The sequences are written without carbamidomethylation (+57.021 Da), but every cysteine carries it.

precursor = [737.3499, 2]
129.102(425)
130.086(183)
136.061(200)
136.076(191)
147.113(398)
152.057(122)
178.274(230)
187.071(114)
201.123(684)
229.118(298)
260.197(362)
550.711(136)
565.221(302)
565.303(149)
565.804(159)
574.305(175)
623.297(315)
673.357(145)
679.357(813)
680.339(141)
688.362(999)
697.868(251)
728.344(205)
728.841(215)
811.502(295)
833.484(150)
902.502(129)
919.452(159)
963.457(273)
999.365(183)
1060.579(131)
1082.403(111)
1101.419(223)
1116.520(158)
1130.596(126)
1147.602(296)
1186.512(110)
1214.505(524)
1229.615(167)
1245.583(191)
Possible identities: no peptide assigned
Observed mass: 1472.685 Da

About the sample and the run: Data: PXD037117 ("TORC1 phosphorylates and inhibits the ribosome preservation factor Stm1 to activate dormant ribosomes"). Species in the dataset: Saccharomyces cerevisiae and Homo sapiens. Conditions of this sample: extract: phosphopeptides (Fe(III)-IMAC enrichment). Acquisition instrument: Orbitrap Fusion Lumos.